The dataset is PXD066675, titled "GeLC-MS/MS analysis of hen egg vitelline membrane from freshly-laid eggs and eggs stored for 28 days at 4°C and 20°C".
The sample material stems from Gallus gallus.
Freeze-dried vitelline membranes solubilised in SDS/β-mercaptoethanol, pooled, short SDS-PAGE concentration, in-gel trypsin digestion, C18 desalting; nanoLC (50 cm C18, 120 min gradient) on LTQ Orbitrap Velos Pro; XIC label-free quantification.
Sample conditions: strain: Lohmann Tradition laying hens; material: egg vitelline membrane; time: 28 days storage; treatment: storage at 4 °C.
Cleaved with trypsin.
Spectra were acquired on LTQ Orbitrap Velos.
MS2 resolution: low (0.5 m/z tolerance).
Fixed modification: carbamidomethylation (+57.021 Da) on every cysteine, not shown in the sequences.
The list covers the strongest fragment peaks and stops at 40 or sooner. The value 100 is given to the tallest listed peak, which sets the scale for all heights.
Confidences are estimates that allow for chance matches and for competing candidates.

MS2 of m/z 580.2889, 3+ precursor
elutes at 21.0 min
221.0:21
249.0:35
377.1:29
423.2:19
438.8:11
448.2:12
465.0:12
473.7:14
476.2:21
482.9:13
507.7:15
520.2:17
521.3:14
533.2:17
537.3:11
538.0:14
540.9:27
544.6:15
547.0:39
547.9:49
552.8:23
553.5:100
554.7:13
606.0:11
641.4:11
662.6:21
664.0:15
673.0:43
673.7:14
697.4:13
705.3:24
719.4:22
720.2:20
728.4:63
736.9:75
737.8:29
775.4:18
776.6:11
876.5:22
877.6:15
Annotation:
736.9  y_12^2
673.0  y_11^2
249.0  b_2-18
377.1  b_3-18
876.5  y_7
423.2  b_7-18^2
775.4  y_6
533.2  y_4
877.6  y_7+i
507.7  y_8^2
482.9  b_8^2
448.2  b_4-18
438.8  y_7^2
Proposed sequence: EHQAM[Oxidation]LHTLEETKR
Match confidence: 0.99
Mods: oxidation on M5
Explained intensity: 33%
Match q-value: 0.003
Observed mass: 1737.845 Da
Order not shown by the fragments: E1-H2, A4-L6, L9-E10, E11-R14